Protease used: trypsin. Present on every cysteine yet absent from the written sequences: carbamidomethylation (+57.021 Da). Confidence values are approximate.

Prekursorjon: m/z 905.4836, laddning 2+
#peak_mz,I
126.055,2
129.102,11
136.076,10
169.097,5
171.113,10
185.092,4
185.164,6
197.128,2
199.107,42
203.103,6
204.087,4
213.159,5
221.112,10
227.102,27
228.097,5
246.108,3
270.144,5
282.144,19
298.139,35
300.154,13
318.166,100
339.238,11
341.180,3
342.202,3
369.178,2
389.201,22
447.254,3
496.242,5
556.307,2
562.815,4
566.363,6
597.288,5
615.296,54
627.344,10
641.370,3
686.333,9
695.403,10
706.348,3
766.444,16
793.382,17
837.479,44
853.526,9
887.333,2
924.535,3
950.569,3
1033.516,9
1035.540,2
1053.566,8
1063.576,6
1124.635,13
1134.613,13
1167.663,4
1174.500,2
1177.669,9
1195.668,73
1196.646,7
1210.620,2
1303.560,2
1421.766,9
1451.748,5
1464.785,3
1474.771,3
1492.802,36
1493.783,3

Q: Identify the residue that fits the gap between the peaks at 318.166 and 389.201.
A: gap=71.035; residue=alanine (A); residue mass=71.037

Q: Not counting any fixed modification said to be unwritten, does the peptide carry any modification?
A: None.

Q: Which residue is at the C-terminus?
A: The residue is threonine (T).

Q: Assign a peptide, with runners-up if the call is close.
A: GSTLPLKGVAEAAPEAPTT - near certain

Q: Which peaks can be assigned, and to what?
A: [(169.097, "int AP"), (171.113, "int VA"), (199.107, "int PT"), (203.103, "y_2-H2O"), (221.112, "y_2"), (227.102, "int PE"), (228.097, "b_3-H2O"), (246.108, "b_3"), (270.144, "int APT"), (298.139, "int APE"), (300.154, "y_3-H2O"), (318.166, "y_3"), (339.238, "int PLK"), (341.180, "b_4-H2O"), (369.178, "int EAAP"), (389.201, "y_4"), (496.242, "int PEAPT"), (562.815, "b_12 2+"), (566.363, "int PLKGVA"), (597.288, "y_6-H2O"), (615.296, "y_6"), (686.333, "y_7"), (853.526, "b_9"), (924.535, "b_10"), (1124.635, "b_12"), (1167.663, "a_13"), (1177.669, "b_13-H2O"), (1195.668, "b_13"), (1421.766, "b_15"), (1451.748, "y_15"), (1474.771, "b_16-H2O"), (1492.802, "b_16")]

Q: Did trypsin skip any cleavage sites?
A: The chain stayed uncut after K7, which makes 1.

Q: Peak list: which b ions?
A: b3, b9, b10, b12, b13, b15 and b16.

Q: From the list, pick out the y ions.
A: y2, y3, y4, y6, y7 and y15.